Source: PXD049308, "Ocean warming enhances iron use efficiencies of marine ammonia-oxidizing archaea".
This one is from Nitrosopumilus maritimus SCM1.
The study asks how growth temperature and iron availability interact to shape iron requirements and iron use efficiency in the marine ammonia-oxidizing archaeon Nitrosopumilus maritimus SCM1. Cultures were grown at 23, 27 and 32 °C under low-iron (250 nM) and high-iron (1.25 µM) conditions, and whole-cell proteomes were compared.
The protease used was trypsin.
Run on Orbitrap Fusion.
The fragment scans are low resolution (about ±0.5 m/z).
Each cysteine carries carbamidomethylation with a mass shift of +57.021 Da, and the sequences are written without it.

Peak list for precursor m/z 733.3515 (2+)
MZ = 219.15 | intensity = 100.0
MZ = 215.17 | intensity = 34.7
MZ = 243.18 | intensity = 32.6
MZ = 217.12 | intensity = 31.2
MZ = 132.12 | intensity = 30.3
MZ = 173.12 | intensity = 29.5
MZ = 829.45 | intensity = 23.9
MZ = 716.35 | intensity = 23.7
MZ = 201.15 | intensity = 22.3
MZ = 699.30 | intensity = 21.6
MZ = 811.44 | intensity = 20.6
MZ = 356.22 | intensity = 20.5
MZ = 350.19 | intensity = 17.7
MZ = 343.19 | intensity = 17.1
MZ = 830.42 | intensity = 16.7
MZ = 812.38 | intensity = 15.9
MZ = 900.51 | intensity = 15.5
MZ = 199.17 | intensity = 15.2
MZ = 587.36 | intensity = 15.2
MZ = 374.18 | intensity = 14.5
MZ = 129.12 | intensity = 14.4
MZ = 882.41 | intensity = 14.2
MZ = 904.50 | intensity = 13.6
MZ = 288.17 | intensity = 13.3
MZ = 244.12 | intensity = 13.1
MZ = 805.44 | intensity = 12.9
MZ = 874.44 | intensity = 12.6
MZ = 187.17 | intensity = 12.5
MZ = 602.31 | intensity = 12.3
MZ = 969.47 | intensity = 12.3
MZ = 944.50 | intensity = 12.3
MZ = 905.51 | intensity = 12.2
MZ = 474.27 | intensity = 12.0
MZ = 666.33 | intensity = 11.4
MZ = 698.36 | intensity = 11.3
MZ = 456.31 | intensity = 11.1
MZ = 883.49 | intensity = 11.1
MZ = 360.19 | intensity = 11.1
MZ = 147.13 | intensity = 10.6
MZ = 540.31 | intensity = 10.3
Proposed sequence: EIMLDNIASEMSI [very high]
Mods: none | Matched intensity: 56% | Bonds covered: 9 of 12 | Source protein: Glutamyl-tRNA(Gln) amidotransferase subunit D (gatD, A9A139) | Position in protein: 417-429 | Species: Nitrosopumilus maritimus | Precursor neutral mass: 1464.688 Da | Order not fixed by the main ion series: E1-I2, L4-D5, S9-E10
Identified fragments: 132.12 y1+; 219.15 y2+; 350.19 y3+; 243.18 b2+; 374.18 b3+; 602.31 b5+; 716.35 b6+; 829.45 b7+; 900.51 b8+; 201.15 y2-H2O+; 356.22 b3-H2O+; 698.36 b6-H2O+; 699.30 b6-NH3+; 811.44 b7-H2O+; 882.41 b8-H2O+; 969.47 b9-H2O+; 215.17 a2+